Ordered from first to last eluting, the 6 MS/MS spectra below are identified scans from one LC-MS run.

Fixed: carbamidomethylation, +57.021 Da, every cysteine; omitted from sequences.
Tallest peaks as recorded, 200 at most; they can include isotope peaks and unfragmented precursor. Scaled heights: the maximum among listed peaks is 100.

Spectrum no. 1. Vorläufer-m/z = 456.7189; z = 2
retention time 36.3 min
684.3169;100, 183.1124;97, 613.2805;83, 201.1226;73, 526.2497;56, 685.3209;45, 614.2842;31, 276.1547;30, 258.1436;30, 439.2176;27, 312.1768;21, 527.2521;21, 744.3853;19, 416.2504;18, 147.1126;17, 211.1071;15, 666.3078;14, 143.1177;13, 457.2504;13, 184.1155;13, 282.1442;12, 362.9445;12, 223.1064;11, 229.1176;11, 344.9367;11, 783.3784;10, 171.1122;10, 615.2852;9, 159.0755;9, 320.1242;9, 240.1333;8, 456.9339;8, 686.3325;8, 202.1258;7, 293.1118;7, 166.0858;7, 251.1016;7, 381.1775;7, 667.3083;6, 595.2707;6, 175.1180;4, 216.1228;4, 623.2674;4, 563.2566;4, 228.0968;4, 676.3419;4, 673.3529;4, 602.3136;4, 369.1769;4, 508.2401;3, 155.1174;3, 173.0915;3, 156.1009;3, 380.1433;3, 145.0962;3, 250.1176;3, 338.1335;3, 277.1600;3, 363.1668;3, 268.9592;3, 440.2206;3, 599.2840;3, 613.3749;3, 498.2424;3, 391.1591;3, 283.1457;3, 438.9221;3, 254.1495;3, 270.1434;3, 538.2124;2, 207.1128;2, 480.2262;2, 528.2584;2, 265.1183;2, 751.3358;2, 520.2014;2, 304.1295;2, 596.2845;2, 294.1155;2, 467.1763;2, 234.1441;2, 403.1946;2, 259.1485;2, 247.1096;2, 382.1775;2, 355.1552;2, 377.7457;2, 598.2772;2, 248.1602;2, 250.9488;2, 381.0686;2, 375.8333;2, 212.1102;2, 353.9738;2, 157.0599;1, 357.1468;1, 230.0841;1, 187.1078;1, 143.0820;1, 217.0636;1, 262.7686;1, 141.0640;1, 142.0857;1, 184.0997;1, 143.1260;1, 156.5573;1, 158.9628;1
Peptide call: EVASSYEK
Est. probability: 99%
Other contenders: none
Chemical formula: C39H61N9O16
Mass error: -0.4 ppm
From protein: Mcp protein (mcp, Q6MPC5)
Taxon: Bdellovibrio bacteriovorus
Observed mass: 911.423 Da
Peak identities: 147.1126 y1, 276.1547 y2, 439.2176 y3, 526.2497 y4, 613.2805 y5, 684.3169 y6, 783.3784 y7, 229.1176 b2, 258.1436 y2-H2O, 508.2401 y4-H2O, 595.2707 y5-H2O, 666.3078 y6-H2O, 211.1071 b2-H2O, 282.1442 b3-H2O, 369.1769 b4-H2O, 201.1226 a2, 141.0640 int AS-H2O, 143.1177 int VA-CO, 159.0755 int AS, 171.1122 int VA, 223.1064 int SY-CO, 251.1016 int SY, 265.1183 int YE-CO, 293.1118 int YE, 320.1242 int SSY-H2O, 338.1335 int SSY, 380.1433 int SYE, 467.1763 int SSYE, 202.1258 a2+i, 212.1102 b2-H2O+i, 259.1485 y2-H2O+i, 277.1600 y2+i, 283.1457 b3-H2O+i, 294.1155 int YE+i, 440.2206 y3+i, 527.2521 y4+i, 528.2584 y4+2i, 614.2842 y5+i, 615.2852 y5+2i, 667.3083 y6-H2O+i, 685.3209 y6+i

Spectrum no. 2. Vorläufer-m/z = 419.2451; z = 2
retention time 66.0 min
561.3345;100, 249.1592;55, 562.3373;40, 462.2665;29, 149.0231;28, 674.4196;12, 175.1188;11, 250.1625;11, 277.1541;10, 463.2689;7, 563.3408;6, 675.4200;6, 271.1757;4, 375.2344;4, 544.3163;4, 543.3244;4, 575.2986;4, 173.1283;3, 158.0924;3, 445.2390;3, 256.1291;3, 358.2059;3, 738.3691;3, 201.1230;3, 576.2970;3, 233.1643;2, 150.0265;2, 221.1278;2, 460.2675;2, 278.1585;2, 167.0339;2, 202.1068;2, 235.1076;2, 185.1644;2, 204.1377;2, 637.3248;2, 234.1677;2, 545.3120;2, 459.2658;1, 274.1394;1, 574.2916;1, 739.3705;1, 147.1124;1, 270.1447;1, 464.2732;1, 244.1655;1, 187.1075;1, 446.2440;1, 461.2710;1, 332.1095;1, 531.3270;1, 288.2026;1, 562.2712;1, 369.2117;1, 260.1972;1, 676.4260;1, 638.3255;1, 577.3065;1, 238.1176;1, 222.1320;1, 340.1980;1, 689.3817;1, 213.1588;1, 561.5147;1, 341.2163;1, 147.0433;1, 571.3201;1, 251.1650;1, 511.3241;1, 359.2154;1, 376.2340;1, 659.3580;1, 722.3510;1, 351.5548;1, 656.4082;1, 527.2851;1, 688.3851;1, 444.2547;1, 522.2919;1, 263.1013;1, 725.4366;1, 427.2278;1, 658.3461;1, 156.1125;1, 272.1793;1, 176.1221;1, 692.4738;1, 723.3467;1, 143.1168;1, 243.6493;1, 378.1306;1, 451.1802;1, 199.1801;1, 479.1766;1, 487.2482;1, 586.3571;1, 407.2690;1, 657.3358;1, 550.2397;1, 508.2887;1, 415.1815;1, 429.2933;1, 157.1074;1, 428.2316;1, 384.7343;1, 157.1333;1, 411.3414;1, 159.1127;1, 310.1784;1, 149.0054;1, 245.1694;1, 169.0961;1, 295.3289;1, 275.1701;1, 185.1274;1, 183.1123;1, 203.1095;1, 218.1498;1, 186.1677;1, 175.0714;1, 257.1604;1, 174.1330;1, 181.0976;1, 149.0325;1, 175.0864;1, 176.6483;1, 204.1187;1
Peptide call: YIVSSLR
Est. probability: 98%
Other contenders: none
Chemical formula: C38H64N10O11
Mass error: +0.1 ppm
Observed mass: 836.476 Da
Peak identities: 175.1188 y1, 288.2026 y2, 375.2344 y3, 462.2665 y4, 561.3345 y5, 674.4196 y6, 277.1541 b2, 157.1074 y1-H2O, 158.0924 y1-NH3, 271.1757 y2-NH3, 444.2547 y4-H2O, 543.3244 y5-H2O, 656.4082 y6-H2O, 445.2390 b4-H2O, 249.1592 a2, 159.1127 int VS-CO, 169.0961 int VS-H2O, 173.1283 int SL-CO, 175.0714 int SS, 183.1123 int SL-H2O, 185.1644 int IV-CO, 187.1075 int VS, 201.1230 int SL, 213.1588 int IV, 256.1291 int VSS-H2O, 274.1394 int VSS, 174.1330 int SL-CO+i, 176.1221 y1+i, 186.1677 int IV-CO+i, 250.1625 a2+i, 251.1650 a2+2i, 272.1793 y2-NH3+i, 278.1585 b2+i, 376.2340 y3+i, 446.2440 b4-H2O+i, 463.2689 y4+i, 464.2732 y4+2i, 562.3373 y5+i, 563.3408 y5+2i, 675.4200 y6+i, 676.4260 y6+2i

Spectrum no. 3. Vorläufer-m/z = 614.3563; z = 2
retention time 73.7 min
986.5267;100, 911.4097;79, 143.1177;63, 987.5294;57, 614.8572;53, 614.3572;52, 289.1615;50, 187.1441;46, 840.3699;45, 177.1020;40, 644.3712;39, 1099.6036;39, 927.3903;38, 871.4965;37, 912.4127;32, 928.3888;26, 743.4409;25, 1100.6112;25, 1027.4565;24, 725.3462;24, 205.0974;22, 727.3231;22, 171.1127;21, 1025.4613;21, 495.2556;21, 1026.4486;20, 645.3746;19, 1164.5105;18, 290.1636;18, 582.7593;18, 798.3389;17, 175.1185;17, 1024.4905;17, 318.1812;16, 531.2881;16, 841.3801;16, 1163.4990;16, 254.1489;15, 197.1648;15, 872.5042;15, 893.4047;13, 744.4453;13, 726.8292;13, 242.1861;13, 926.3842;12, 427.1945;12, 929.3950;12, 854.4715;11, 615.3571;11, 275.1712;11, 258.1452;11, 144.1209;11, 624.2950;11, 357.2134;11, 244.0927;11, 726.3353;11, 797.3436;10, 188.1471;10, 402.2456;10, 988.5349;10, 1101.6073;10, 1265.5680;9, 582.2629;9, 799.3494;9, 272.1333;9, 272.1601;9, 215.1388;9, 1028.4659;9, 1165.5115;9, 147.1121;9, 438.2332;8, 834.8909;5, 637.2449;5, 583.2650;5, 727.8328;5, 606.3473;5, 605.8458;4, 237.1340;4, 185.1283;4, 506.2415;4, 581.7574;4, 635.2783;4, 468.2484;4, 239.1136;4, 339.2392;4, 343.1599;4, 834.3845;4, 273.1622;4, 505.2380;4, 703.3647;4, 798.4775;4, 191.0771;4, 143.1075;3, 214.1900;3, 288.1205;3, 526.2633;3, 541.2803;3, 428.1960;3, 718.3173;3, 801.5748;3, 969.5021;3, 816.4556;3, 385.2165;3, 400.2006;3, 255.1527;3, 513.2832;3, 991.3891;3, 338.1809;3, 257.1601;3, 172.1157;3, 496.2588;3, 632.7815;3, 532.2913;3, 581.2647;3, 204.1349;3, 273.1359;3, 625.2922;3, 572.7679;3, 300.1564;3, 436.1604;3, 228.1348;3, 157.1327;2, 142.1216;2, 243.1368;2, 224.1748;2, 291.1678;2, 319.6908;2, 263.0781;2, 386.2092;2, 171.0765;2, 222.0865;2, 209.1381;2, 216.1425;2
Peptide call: KIDQVLENIR
Est. probability: 90%
Other contenders: KIDQVLEINR, probability 5%
These differ by one swap of neighbours.
Chemical formula: C53H94N16O17
Mass error: -0.2 ppm
From protein: Trigger factor (tig, Q6MH01)
Taxon: Bdellovibrio bacteriovorus
Observed mass: 1226.698 Da
Peak identities for the leading candidate: 175.1185 y1, 402.2456 y3, 531.2881 y4, 644.3712 y5, 743.4409 y6, 871.4965 y7, 986.5267 y8, 1099.6036 y9, 242.1861 b2, 357.2134 b3, 385.2165 y3-NH3, 854.4715 y7-NH3, 969.5021 y8-NH3, 224.1748 b2-H2O, 468.2484 b4-NH3, 214.1900 a2, 605.8458 prec-NH3²⁺, 614.3572 prec²⁺, 343.1599 int DQV, 532.2913 y4+i, 606.3473 prec-NH3²⁺+i, 614.8572 prec²⁺+i, 615.3571 prec²⁺+2i, 645.3746 y5+i, 744.4453 y6+i, 872.5042 y7+i, 987.5294 y8+i, 988.5349 y8+2i, 1100.6112 y9+i, 1101.6073 y9+2i

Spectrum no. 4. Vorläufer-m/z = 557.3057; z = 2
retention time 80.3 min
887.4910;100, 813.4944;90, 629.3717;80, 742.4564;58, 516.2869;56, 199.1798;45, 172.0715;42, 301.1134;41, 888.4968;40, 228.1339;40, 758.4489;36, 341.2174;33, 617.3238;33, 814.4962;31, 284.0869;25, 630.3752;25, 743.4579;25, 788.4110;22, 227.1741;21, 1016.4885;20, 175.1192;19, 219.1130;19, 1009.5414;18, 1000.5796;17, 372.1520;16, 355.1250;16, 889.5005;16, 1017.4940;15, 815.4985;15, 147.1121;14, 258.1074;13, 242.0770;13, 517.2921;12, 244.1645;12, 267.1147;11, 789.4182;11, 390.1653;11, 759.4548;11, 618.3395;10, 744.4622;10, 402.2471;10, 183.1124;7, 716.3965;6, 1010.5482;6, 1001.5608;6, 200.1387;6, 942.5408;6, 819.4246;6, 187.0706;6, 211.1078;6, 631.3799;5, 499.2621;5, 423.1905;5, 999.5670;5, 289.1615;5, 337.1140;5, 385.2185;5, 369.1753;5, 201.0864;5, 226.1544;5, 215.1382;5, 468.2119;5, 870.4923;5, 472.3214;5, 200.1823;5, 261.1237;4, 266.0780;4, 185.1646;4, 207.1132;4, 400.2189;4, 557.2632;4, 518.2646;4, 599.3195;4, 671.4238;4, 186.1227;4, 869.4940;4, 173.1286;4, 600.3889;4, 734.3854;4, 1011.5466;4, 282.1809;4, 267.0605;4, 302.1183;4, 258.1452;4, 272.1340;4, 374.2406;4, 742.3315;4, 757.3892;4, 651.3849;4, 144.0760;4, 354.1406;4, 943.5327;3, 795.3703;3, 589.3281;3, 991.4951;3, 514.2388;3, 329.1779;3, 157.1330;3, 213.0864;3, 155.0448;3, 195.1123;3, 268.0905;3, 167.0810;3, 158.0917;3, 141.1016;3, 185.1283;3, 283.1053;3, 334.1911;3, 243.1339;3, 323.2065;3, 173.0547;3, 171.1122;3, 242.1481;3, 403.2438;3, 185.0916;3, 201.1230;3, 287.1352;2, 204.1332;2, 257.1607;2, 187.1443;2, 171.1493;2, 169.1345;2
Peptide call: NGEALINLNR
Est. probability: 99%
Other contenders: none
Chemical formula: C46H80N16O16
Mass error: +2.7 ppm
From protein: Two-component response regulator (Bd0569, Q6MQA9)
Taxon: Bdellovibrio bacteriovorus
Observed mass: 1112.597 Da
Peak identities: 175.1192 y1, 289.1615 y2, 402.2471 y3, 516.2869 y4, 629.3717 y5, 742.4564 y6, 813.4944 y7, 942.5408 y8, 999.5670 y9, 172.0715 b2, 301.1134 b3, 372.1520 b4, 158.0917 y1-NH3, 272.1340 y2-NH3, 385.2185 y3-NH3, 499.2621 y4-NH3, 155.0448 b2-NH3, 283.1053 b3-H2O, 284.0869 b3-NH3, 354.1406 b4-H2O, 355.1250 b4-NH3, 468.2119 b5-NH3, 144.0760 a2, 157.1330 int AL-CO, 185.1283 int AL, 187.0706 int GE, 200.1387 int IN-CO, 201.0864 int EA, 228.1339 int IN, 258.1074 int GEA, 341.2174 int LIN, 302.1183 b3+i, 517.2921 y4+i, 630.3752 y5+i, 631.3799 y5+2i, 743.4579 y6+i, 744.4622 y6+2i, 814.4962 y7+i, 815.4985 y7+2i
Further peaks fit a co-eluting peptide: IIESAQLIAR, charge 2, m/z 557.33; its peaks: 227.1741 b2, 472.3214 y4, 671.4238 y6, 758.4489 y7, 887.4910 y8, 1000.5796 y9

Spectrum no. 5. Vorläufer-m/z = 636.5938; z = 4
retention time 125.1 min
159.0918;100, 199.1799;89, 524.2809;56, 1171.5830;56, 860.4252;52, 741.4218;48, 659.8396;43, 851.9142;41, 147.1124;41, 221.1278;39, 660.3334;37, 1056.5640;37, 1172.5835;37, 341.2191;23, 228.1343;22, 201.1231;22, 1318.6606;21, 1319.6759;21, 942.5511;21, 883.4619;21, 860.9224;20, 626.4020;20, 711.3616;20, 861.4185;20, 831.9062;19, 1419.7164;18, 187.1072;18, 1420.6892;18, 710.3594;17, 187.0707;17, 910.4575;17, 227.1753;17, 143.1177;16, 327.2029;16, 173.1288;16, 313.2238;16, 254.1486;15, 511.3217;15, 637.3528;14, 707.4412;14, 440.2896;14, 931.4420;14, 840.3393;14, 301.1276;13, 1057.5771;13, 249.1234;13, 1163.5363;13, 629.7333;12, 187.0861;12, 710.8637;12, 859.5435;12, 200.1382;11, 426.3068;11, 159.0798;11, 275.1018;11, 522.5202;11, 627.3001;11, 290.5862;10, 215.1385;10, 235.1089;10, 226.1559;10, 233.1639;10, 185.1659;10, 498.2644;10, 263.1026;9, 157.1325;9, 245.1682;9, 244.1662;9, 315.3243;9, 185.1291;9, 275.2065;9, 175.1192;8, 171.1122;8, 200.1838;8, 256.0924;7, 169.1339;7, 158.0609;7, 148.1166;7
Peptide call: LLGGIVATVGGWTFDDSIDTHLKK
Est. probability: 99%
Other contenders: none
Chemical formula: C116H183N29O35
Mass error: +1.2 ppm
From protein: ATP synthase subunit delta (atpH, Q6MGM4)
Taxon: Bdellovibrio bacteriovorus
Observed mass: 2542.346 Da
Peak identities: 147.1124 y1, 275.2065 y2, 626.4020 y5, 741.4218 y6, 1056.5640 y9, 1171.5830 y10, 1318.6606 y11, 659.8396 y11²⁺, 1419.7164 y12, 710.3594 y12²⁺, 831.9062 y14²⁺, 860.4252 y15²⁺, 227.1753 b2, 341.2191 b4, 851.9142 y15-NH3²⁺, 707.4412 b8-H2O, 199.1799 a2, 313.2238 a4, 143.1177 int LG-CO, 171.1122 int LG, 173.1288 int TV-CO, 201.1231 int TV, 221.1278 int TF-CO, 228.1343 int LGG, 235.1089 int FD-CO, 249.1234 int TF, 263.1026 int FD, 301.1276 int GGW, 327.2029 int GGIV, 159.0918 imm W, 148.1166 y1+i, 200.1838 a2+i, 710.8637 y12²⁺+i, 711.3616 y12²⁺+2i, 860.9224 y15²⁺+i, 861.4185 y15²⁺+2i, 1172.5835 y10+i

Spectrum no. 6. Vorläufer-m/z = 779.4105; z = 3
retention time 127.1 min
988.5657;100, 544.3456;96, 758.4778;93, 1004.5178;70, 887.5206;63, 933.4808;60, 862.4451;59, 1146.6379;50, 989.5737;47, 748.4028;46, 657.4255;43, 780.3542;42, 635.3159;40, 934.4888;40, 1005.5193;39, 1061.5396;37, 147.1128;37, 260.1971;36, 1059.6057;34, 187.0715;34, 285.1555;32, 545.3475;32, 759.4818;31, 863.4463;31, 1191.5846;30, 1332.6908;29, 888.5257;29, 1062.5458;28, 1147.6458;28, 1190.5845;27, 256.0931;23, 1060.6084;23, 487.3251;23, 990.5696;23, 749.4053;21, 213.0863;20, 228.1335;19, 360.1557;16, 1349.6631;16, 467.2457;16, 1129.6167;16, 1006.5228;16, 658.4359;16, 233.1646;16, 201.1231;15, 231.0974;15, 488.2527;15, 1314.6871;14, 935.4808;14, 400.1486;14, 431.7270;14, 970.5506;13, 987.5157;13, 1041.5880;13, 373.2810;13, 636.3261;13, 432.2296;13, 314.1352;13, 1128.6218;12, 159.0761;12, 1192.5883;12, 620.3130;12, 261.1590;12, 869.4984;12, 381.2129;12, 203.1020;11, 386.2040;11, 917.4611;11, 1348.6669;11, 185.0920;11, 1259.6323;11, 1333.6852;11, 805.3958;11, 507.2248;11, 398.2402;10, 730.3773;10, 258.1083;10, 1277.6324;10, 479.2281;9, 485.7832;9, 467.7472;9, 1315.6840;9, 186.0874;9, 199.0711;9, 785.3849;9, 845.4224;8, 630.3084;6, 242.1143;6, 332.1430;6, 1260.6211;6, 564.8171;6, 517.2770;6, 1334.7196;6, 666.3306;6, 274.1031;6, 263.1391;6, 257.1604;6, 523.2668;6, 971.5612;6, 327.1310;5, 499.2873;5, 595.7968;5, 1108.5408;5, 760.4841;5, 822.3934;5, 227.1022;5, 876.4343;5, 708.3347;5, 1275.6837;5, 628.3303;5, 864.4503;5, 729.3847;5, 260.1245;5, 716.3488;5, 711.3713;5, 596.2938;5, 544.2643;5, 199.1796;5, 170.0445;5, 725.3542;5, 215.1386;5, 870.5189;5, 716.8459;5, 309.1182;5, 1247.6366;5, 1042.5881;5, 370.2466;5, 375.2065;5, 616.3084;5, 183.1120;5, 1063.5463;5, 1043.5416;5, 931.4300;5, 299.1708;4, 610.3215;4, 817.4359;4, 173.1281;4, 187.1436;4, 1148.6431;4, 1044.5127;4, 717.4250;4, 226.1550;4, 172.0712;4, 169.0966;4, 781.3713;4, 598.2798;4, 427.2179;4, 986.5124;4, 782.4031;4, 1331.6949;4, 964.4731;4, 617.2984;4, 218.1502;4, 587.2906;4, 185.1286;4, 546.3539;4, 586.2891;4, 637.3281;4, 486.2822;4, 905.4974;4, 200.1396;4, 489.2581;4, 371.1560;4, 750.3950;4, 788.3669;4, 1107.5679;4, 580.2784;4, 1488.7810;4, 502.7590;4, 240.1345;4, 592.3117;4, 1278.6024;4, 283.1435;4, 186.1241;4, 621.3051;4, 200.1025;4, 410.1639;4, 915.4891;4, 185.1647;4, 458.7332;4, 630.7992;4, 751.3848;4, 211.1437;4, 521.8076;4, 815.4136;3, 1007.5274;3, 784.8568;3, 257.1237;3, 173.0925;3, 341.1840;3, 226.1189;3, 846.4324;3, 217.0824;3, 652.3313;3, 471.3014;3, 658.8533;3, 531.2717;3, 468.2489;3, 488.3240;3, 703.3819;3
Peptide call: KPDFFLNAAGESATETIGNIIK
Est. probability: 99%
Other contenders: none
Chemical formula: C105H166N26O34
Mass error: +1.6 ppm
From protein: Capsular polysaccharide synthesis enzyme Cap5G (capG, Q6MME0)
Taxon: Bdellovibrio bacteriovorus
Observed mass: 2335.210 Da
Peak identities: 147.1128 y1, 260.1971 y2, 373.2810 y3, 187.1436 y3²⁺, 487.3251 y4, 544.3456 y5, 657.4255 y6, 758.4778 y7, 887.5206 y8, 988.5657 y9, 1059.6057 y10, 1146.6379 y11, 1275.6837 y12, 1332.6908 y13, 226.1550 b2, 341.1840 b3, 488.2527 b4, 635.3159 b5, 748.4028 b6, 862.4451 b7, 431.7270 b7²⁺, 933.4808 b8, 467.2457 b8²⁺, 1004.5178 b9, 502.7590 b9²⁺, 1061.5396 b10, 531.2717 b10²⁺, 1190.5845 b11, 595.7968 b11²⁺, 725.3542 b14²⁺, 970.5506 y9-H2O, 485.7832 y9-H2O²⁺, 1041.5880 y10-H2O, 1128.6218 y11-H2O, 1129.6167 y11-NH3, 564.8171 y11-H2O²⁺, 1314.6871 y13-H2O, 729.3847 y15-NH3²⁺, 845.4224 b7-NH3, 458.7332 b8-NH3²⁺, 986.5124 b9-H2O, 1044.5127 b10-NH3, 630.3084 b12-H2O²⁺, 630.7992 b12-NH3²⁺, 716.3488 b14-H2O²⁺, 159.0761 int SA, 172.0712 int GN, 173.0925 int AT, 185.0920 int PD-CO, 186.0874 int NA, 187.0715 int GE, 199.0711 int ES-H2O, 200.1025 int AAG, 200.1396 int LN-CO, 203.1020 int TE-CO, 213.0863 int PD, 215.1386 int TI, 217.0824 int ES, 228.1335 int LN, 231.0974 int TE, 233.1646 int FL-CO, 242.1143 int SAT-H2O, 256.0931 int GES-H2O, 257.1237 int NAA, 258.1083 int AGE, 260.1245 int SAT, 261.1590 int FL, 274.1031 int GES, 285.1555 int IGN, 299.1708 int LNA, 314.1352 int TET-H2O, 332.1430 int TET, 360.1557 int PDF, 386.2040 int TIGN, 398.2402 int IGNI, 507.2248 int PDFF, 432.2296 b7²⁺+i, 467.7472 b8²⁺+i, 468.2489 b8²⁺+2i, 486.2822 y9-H2O²⁺+i, 488.3240 y4+i, 489.2581 b4+i, 545.3475 y5+i, 546.3539 y5+2i, 596.2938 b11²⁺+i, 716.8459 b14-H2O²⁺+i, 749.4053 b6+i, 759.4818 y7+i, 760.4841 y7+2i, 846.4324 b7-NH3+i, 863.4463 b7+i, 864.4503 b7+2i, 888.5257 y8+i, 934.4888 b8+i, 971.5612 y9-H2O+i, 989.5737 y9+i, 990.5696 y9+2i, 1005.5193 b9+i, 1006.5228 b9+2i, 1007.5274 b9+3i, 1042.5881 y10-H2O+i, 1060.6084 y10+i, 1062.5458 b10+i, 1063.5463 b10+2i, 1147.6458 y11+i, 1148.6431 y11+2i, 1191.5846 b11+i, 1192.5883 b11+2i, 1315.6840 y13-H2O+i, 1333.6852 y13+i

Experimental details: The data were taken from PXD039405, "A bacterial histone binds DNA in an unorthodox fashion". enzyme=trypsin. Fragmentation method: HCD.